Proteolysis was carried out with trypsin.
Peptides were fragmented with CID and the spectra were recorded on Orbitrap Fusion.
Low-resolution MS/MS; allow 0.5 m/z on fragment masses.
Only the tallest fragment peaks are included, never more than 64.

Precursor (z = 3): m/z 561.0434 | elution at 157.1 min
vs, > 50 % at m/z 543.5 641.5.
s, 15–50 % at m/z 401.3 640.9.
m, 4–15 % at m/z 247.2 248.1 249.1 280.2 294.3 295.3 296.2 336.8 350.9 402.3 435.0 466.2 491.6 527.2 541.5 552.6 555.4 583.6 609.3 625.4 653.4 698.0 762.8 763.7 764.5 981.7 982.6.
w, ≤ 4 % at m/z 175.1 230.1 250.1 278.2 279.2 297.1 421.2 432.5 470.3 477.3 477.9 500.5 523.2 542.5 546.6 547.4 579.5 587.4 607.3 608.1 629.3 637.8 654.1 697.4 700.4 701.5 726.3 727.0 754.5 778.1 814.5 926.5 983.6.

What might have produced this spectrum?
[TMT6plex]-K[TMT6plex]LPAIALDLLR
Match confidence: secure
Close rivals: -

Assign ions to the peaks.
y1 at 175.1, b1++ at 294.3, y6++ or b2++ at 350.9, y3 at 401.3, y3 isotope at 402.3, b5++ or y9++ at 491.6, b6++ at 527.2, prec-H2O+++ at 555.4, b7++ at 583.6, b1 at 587.4, y5 at 629.3, b8++ at 640.9, b9++ at 697.4

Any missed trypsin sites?
missed=1; after K1.

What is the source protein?
Myb-binding protein 1A (MYBBP1A, Q9BQG0), residues 263 to 273.

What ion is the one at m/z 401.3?
m/z 401.3 corresponds to y3, i.e. the last 3 residues (LLR), charge 1+.